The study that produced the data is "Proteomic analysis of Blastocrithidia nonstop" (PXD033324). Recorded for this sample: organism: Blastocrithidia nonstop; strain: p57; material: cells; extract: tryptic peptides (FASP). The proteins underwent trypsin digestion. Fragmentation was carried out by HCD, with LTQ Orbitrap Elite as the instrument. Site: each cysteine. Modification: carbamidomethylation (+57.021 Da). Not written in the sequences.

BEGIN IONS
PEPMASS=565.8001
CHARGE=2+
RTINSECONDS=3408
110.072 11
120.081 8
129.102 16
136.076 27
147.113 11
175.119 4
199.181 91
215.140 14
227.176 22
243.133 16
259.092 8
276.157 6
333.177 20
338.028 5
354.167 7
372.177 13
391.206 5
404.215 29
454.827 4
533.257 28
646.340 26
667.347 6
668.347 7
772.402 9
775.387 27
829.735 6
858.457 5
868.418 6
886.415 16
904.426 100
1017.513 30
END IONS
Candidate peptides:
1. LLEELEAGEK [99%]
Formula: C49H83N11O19
Calculated monoisotopic mass: 1129.5867 Da
Mass error: -0.9 ppm
Explained intensity: 82%
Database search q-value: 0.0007
Measured neutral mass: 1129.586 Da
Labelled peaks: 129.102: y(1)-H2O, 147.113: y(1), 199.181: a(2), 215.140: int LE-CO, 227.176: b(2), 243.133: int LE, 259.092: int EE, 276.157: y(2), 333.177: y(3), 354.167: int LEE-H2O, 372.177: int LEE, 404.215: y(4), 533.257: y(5), 646.340: y(6), 775.387: y(7), 886.415: y(8)-H2O, 904.426: y(8), 1017.513: y(9)